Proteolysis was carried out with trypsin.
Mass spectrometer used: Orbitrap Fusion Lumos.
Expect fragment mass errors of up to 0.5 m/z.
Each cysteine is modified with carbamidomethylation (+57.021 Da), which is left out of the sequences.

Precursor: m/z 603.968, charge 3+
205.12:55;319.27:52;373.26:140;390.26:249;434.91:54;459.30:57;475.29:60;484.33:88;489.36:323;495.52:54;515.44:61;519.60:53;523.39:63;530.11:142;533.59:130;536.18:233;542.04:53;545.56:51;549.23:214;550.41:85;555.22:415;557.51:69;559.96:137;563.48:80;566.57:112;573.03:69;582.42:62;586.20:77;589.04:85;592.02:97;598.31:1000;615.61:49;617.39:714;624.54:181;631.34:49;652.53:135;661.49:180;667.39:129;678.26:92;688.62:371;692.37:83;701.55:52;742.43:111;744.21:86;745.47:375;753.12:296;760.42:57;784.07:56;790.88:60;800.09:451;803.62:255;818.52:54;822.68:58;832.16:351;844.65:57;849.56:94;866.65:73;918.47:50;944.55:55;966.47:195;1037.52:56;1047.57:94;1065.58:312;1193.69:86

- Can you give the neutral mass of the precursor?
  Using (m/z − 1.00728) × 3, the mass is 1808.882 Da.

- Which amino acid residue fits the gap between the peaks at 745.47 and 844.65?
  Here the gap is 99.18, a match for valine (V) with its residue mass of 99.07.

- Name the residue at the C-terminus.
  The residue is arginine (R).

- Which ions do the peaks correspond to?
  319.27 → y3 +SGR
390.26 → y4 +A
489.36 → y5 +V
617.39 → y6 +Q
745.47 → y7 +K
844.65 → y8 +V
559.96 → y10 2+ +CN
624.54 → y11 2+ +E
688.62 → y12 2+ +K
753.12 → y13 2+ +E
803.62 → y14 2+ +T
536.18 → y14 3+
832.16 → y15 2+ +G
555.22 → y15 3+
205.12 → b2 +FG
563.48 → b5 +TEK
692.37 → b6 +E
966.47 → b8 +CN
1065.58 → b9 +V
533.59 → b9 2+
1193.69 → b10 +K
661.49 → b11 2+ +Q
818.52 → b15 2+
1047.57 → b9-H2O
652.53 → b11-H2O 2+
373.26 → y4-NH3 or y7 2+
598.31 → precursor-H2O 3+

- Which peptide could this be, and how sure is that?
  FGTEKECNVKQVASGR
Probability: 99%
Other possibilities: n/a

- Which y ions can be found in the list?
  y3, y4, y5, y6, y7, y8, y10, y11, y12, y13, y14 and y15.

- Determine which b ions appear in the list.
  b2, b5, b6, b8, b9, b10, b11 and b15.

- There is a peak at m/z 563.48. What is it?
  That peak, m/z 563.48, is b5: the first 5 residues (FGTEK), charge 1+.

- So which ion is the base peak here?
  The ion at m/z 598.31 is precursor-H2O 3+, corresponding to the whole peptide after loss of water.